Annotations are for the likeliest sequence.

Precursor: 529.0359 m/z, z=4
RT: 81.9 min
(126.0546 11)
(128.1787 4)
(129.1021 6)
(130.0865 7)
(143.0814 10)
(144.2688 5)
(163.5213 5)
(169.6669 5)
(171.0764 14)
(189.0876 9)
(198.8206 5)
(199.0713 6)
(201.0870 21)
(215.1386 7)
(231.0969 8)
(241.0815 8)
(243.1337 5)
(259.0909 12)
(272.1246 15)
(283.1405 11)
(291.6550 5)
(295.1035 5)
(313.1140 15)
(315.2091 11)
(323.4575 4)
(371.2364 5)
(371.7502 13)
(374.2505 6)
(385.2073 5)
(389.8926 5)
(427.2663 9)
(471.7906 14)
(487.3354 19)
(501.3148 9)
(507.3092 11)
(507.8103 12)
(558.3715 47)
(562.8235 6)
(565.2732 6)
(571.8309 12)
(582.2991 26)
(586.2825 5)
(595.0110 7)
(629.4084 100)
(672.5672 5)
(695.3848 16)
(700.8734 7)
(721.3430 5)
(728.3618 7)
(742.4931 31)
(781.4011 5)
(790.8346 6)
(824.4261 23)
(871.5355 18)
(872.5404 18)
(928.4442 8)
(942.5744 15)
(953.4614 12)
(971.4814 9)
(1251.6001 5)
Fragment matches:
374.25: y3 +RAK
487.34: y4 +L
558.37: y5 +A
629.41: y6 +A
315.21: y6++
742.49: y7 +L
371.75: y7++
871.54: y8 +E
942.57: y9 +A
471.79: y9++
507.31: y10++ +A
571.83: y11++ +E
700.87: y13++ +EE
595.01: y16+++ +LRL
971.48: b8
586.28: b10++ +EA
129.10: y1-H2O
130.09: y1-NH3
427.27: y8-H2O++
562.82: y11-H2O++
199.07: b2-H2O
313.11: b3-H2O
582.30: b5-H2O
291.66: b5-H2O++
695.38: b6-H2O
824.43: b7-H2O
953.46: b8-H2O
189.09: a2
143.08: int. AA
201.09: int. EA
215.14: int. LE-CO
231.10: int. EE-CO
241.08: int. EE-H2O
243.13: int. LE
259.09: int. EE
272.12: int. EAA
385.21: int. AAEL
507.81: y10++ M+1
872.54: y8 M+1
Sequence: ESNLRLEEEAAELAALRAK
Posterior probability: 99%
Formula: C89H153N27O32
Calculated mass: 2112.1175 Da
Precursor mass error: -1.4 ppm
Matched intensity: 81%
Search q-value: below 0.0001
Source protein: Coiled-coil domain-containing protein 186 (LOC113492347, A0A7E5VBF5)
Residues: 575-593
Taxon: Trichoplusia ni

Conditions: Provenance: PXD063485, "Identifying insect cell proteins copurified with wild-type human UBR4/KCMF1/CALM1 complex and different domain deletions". Organism of origin: Trichoplusia ni. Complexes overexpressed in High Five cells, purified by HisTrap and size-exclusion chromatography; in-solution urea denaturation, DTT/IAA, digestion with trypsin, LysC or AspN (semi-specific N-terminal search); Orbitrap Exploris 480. Sample details: strain: High Five cells; material: purified recombinant human UBR4/KCMF1/CALM1 complex with copurified insect proteins; extract: HisTrap affinity and size-exclusion purification. The digestion used trypsin. Mass spectrometer: Orbitrap Exploris 480. Fragmentation method: HCD.